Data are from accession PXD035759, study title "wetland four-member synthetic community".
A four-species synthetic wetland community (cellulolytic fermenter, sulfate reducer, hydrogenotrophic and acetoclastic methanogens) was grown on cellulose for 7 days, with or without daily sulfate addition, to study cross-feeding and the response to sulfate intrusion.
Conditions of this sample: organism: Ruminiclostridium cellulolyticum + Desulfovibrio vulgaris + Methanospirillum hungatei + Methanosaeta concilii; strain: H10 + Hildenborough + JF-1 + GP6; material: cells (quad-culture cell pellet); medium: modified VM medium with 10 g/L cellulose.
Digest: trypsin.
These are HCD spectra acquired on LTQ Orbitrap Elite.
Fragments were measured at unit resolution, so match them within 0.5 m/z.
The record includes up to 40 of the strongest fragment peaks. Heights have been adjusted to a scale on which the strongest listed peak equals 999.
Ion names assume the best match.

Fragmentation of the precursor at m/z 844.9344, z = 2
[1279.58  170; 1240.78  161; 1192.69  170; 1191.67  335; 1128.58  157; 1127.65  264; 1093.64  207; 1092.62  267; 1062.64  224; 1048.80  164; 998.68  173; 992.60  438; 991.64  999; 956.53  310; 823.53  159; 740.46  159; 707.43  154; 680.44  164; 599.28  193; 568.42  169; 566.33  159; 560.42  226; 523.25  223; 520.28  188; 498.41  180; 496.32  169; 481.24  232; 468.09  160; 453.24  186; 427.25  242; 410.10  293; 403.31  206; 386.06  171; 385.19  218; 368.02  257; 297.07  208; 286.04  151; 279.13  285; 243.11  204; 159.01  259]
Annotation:
* 243.11 = b3
* 297.07 = b4-NH3
* 385.19 = b5
* 481.24 = b6-NH3
* 498.41 = b6
* 560.42 = y5
* 599.28 = a7
* 707.43 = y6
* 1062.64 = y9
* 1191.67 = y10
* 1192.69 = y10 13C
What it could be:
1. AGNAALEEIIM(ox)GINTR: good
Modified residues: oxidation on M11 | Molecular formula: C70H121N21O25S | Theoretical neutral mass: 1687.8563 Da | Explained intensity: 25% | Protein match: 2-isopropylmalate synthase (leuA, B8I1T7) | Position in protein: 236-251 | Taxon: Ruminiclostridium cellulolyticum | Neutral mass: 1687.854 Da | Order taken from the database: A1-N3, E8-I10, G12-R16